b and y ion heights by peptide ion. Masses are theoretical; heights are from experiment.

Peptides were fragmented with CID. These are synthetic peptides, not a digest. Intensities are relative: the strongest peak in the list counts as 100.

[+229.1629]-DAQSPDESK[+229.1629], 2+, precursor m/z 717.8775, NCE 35
345.20 34.0 = b1
376.28 15.0 = y1
416.23 21.0 = b2
446.23 1.0 = y6++
463.31 49.0 = y2
544.29 40.0 = b3
545.78 12.0 = y8++
592.35 100.0 = y3
631.32 48.0 = b4
707.38 5.0 = y4
728.38 3.0 = b5
804.43 62.0 = y5
843.40 95.0 = b6
891.46 40.0 = y6
972.45 36.0 = b7
1019.52 8.0 = y7
1059.48 7.0 = b8
1090.56 33.0 = y8

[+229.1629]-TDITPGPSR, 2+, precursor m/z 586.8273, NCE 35
175.12 4.0 = y1
331.22 8.0 = b1
359.20 2.0 = y3
416.23 3.0 = y4
421.72 1.0 = y8++
446.24 100.0 = b2
513.28 28.0 = y5
559.33 20.0 = b3
614.33 12.0 = y6
660.38 55.0 = b4
727.41 89.0 = y7
814.45 14.0 = b6
842.44 15.0 = y8
998.54 9.0 = b8

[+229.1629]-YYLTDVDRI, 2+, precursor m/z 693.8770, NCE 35
288.20 28.0 = y2
393.23 12.0 = b1
403.23 1.0 = y3
502.30 69.0 = y4
556.30 13.0 = b2
617.33 3.0 = y5
628.33 42.0 = b8++
669.38 13.0 = b3
718.37 6.0 = y6
770.43 8.0 = b4
831.46 8.0 = y7
885.46 100.0 = b5
984.52 10.0 = b6
994.52 17.0 = y8
1099.55 44.0 = b7

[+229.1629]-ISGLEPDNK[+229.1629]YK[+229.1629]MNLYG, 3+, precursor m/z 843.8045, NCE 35
343.25 11.0 = b1
430.29 3.0 = b2
487.31 4.0 = b3
600.39 9.0 = b4
706.91 8.0 = b9++
729.43 32.0 = b5
737.93 4.0 = y8++
788.44 5.0 = b10++
794.95 100.0 = y9++
826.49 4.0 = b6
852.46 1.0 = y10++
900.99 47.0 = y11++
941.51 41.0 = b7
954.53 6.0 = y6
965.51 3.0 = y12++
967.07 3.0 = b11++
1022.05 2.0 = y13++
1032.59 2.0 = b12++
1050.56 7.0 = y14++
1055.56 2.0 = b8
1089.61 2.0 = b13++
1094.08 27.0 = y15++
1117.59 5.0 = y7
1146.16 1.0 = b14++

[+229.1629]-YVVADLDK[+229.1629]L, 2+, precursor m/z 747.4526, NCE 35
393.23 30.0 = b1
489.36 100.0 = y2
492.30 36.0 = b2
551.34 3.0 = y8++
591.37 28.0 = b3
604.39 10.0 = y3
662.41 17.0 = b4
681.91 45.0 = b8++
717.47 58.0 = y4
777.43 65.0 = b5
832.50 20.0 = y5
890.52 8.0 = b6
903.53 35.0 = y6
1002.60 38.0 = y7
1005.55 83.0 = b7
1101.67 28.0 = y8

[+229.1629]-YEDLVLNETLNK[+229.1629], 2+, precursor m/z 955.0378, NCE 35
376.28 10.0 = y1
393.23 8.0 = b1
490.32 15.0 = y2
522.28 16.0 = b2
603.40 11.0 = y3
636.89 5.0 = y9++
637.30 100.0 = b3
704.45 25.0 = y4
750.39 40.0 = b4
833.49 13.0 = y5
849.46 55.0 = b5
947.54 4.0 = y6
962.54 19.0 = b6
1060.62 49.0 = y7
1076.58 12.0 = b7
1159.69 20.0 = y8
1205.63 16.0 = b8
1272.77 54.0 = y9
1306.67 6.0 = b9
1387.80 12.0 = y10
1419.76 4.0 = b10
1516.84 8.0 = y11
1533.80 6.0 = b11

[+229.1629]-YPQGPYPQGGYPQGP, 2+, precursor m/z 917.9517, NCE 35
301.15 5.0 = y3
393.23 15.0 = b1
398.20 48.0 = y4
561.27 4.0 = y5
618.34 21.0 = b3
675.31 11.0 = y7
803.37 3.0 = y8
900.42 91.0 = y9
935.48 43.0 = b6
1160.54 18.0 = y11
1217.62 16.0 = b9
1274.64 6.0 = b10
1437.70 100.0 = b11
1442.67 18.0 = y14
1662.81 1.0 = b13

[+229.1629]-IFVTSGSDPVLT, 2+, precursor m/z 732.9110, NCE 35
233.15 15.4 = y2
343.25 15.4 = b1
429.27 53.8 = y4
490.32 46.2 = b2
544.30 23.1 = y5
589.39 46.2 = b3
631.33 61.5 = y6
688.35 23.1 = y7
690.44 92.3 = b4
775.38 30.8 = y8
777.47 15.4 = b5
876.43 23.1 = y9
921.52 15.4 = b7
975.50 53.8 = y10
1036.55 100.0 = b8
1232.67 69.2 = b10

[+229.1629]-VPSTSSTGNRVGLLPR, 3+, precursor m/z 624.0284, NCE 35
272.17 6.2 = y2
329.24 35.4 = b1
385.26 3.1 = y3
491.30 1.5 = y9++
498.34 1.5 = y4
513.32 1.5 = b3
541.83 3.1 = y10++
555.36 13.8 = y5
585.34 3.1 = y11++
608.83 7.7 = b10++
614.37 7.7 = b4
654.43 10.8 = y6
679.38 3.1 = y13++
686.87 3.1 = b12++
701.40 3.1 = b5
722.90 3.1 = y14++
743.41 9.2 = b13++
771.42 100.0 = y15++
788.44 3.1 = b6
799.96 43.1 = b14++
848.48 12.3 = b15++
889.48 1.5 = b7

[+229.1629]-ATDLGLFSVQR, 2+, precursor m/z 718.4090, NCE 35
301.21 9.0 = b1
303.18 1.0 = y2
402.25 7.0 = y3
403.73 1.0 = y7++
489.28 5.0 = y4
517.28 91.0 = b3
630.37 10.0 = b4
636.35 7.0 = y5
687.39 22.0 = b5
749.43 4.0 = y6
800.47 25.0 = b6
806.45 17.0 = y7
919.54 100.0 = y8
947.54 15.0 = b7
1034.56 18.0 = y9
1133.64 4.0 = b9
1135.61 17.0 = y10
1261.70 11.0 = b10

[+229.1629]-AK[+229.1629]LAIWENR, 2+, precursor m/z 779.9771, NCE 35
289.16 52.0 = y2
301.21 8.0 = b1
359.19 2.0 = y5++
418.20 4.0 = y3
421.80 26.0 = b4++
478.34 34.0 = b5++
571.38 26.0 = b6++
604.28 30.0 = y4
629.88 33.0 = y8++
635.90 58.0 = b7++
658.47 40.0 = b2
692.92 66.0 = b8++
717.37 21.0 = y5
788.40 22.0 = y6
842.59 53.0 = b4
901.49 33.0 = y7
955.67 60.0 = b5
1141.75 26.0 = b6
1258.75 15.0 = y8
1270.79 100.0 = b7
1384.84 37.0 = b8

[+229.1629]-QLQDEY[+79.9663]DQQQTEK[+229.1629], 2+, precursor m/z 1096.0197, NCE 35
358.23 11.0 = b1
376.28 39.0 = y1
471.31 20.0 = b2
505.32 13.0 = y2
553.29 2.0 = y7++
599.37 31.0 = b3
606.37 29.0 = y3
674.80 6.0 = y8++
714.40 100.0 = b4
734.42 13.0 = y4
739.32 1.0 = y9++
796.84 6.0 = y10++
843.44 27.0 = b5
862.48 12.0 = y5
990.54 91.0 = y6
1105.57 9.0 = y7
1201.50 85.0 = b7
1329.56 12.0 = b8
1348.60 20.0 = y8
1457.61 8.0 = b9
1477.64 19.0 = y9
1585.67 9.0 = b10
1592.67 10.0 = y10
1686.72 3.0 = b11
1815.76 9.0 = b12
1833.81 14.0 = y12